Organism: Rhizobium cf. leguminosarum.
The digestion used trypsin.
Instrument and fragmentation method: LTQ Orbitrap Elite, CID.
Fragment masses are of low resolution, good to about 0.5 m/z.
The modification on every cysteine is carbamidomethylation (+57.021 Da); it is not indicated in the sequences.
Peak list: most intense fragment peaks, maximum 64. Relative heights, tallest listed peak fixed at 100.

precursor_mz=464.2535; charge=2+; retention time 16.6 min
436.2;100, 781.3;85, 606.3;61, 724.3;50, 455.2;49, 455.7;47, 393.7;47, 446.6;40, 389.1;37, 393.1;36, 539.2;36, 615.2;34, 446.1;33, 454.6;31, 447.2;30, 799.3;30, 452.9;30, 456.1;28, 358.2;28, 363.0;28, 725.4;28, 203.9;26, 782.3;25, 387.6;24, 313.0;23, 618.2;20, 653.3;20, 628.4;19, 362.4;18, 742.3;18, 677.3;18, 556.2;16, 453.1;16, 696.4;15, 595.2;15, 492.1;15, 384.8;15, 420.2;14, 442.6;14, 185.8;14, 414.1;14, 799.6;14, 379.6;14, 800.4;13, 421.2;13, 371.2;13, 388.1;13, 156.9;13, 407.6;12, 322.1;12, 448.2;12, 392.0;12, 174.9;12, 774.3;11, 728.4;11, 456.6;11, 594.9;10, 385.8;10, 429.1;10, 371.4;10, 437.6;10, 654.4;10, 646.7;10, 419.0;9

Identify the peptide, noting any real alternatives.
GVRPENAGK (firm, 99%)

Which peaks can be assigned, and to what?
203.9 y2+ | 389.1 y4+ | 615.2 y6+ | 436.2 y8++ | 156.9 b2+ | 313.0 b3+ | 539.2 b5+ | 653.3 b6+ | 724.3 b7+ | 781.3 b8+ | 393.1 b4-NH3+ | 455.2 p-H2O++ | 654.4 b6+ isotope | 725.4 b7+ isotope | 782.3 b8+ isotope